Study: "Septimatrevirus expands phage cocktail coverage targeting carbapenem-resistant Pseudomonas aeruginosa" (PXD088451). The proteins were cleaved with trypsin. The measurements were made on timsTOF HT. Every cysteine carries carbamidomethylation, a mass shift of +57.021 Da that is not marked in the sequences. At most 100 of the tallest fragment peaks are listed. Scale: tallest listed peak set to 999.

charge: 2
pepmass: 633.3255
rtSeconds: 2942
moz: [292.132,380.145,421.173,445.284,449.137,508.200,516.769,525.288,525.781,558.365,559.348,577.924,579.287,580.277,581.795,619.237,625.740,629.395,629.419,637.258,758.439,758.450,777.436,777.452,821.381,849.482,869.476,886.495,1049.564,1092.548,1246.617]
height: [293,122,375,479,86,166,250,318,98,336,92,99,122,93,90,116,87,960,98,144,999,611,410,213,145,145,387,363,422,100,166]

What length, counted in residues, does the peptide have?
The peptide is 11 residues long.

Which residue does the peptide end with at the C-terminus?
That is lysine (K).

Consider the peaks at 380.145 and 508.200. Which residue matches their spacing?
The residue mass of glutamine (Q) is 128.059, which matches the gap of 128.055.

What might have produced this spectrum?
SEYQEALAQVK, high, 99%

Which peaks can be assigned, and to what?
- 292.132: internal-YQ
- 380.145: b3
- 421.173: internal-EYQ
- 445.284: y4
- 508.200: b4
- 516.769: y9-NH3 2+
- 525.288: y9 2+
- 558.365: y5
- 619.237: b5-H2O
- 629.395: y6
- 637.258: b5
- 758.439: y7
- 821.381: b7
- 869.476: y8-NH3
- 886.495: y8
- 1049.564: y9

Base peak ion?
The identity of the m/z 758.439 peak is y7: the last 7 residues (EALAQVK), charge 1+.

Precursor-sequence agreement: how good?
A theoretical m/z of 633.3222 puts the error at +5.1 ppm.